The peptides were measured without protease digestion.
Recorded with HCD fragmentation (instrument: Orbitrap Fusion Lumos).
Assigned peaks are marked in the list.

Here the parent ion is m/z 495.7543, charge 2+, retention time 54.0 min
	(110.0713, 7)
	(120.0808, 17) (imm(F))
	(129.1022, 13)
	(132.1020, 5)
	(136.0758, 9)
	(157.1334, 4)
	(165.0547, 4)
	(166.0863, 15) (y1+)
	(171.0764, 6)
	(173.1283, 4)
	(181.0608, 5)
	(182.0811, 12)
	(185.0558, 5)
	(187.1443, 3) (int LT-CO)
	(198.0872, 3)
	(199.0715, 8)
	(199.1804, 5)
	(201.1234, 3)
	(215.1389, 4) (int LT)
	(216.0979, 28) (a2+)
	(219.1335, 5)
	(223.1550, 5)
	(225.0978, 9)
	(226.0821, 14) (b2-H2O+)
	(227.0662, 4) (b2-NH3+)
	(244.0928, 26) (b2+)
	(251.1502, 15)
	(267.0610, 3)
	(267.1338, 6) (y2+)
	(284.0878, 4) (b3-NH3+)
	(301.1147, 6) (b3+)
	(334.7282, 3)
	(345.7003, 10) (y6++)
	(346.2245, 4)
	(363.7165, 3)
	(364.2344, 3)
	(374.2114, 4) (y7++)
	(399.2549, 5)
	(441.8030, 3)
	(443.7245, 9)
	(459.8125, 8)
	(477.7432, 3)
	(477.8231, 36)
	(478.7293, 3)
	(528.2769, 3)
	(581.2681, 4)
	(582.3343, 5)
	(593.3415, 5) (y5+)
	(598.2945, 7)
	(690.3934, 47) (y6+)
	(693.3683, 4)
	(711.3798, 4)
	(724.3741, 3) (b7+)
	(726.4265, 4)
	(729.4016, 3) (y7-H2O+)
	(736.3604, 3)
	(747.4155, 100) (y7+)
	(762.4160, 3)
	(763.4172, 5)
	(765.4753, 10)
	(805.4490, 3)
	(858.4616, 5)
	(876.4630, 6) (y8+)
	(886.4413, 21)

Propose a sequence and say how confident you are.
NEGPGRLTF
P(correct): 99%

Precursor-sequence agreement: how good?
Compared with the calculated m/z (495.7538), the error amounts to +1.0 ppm.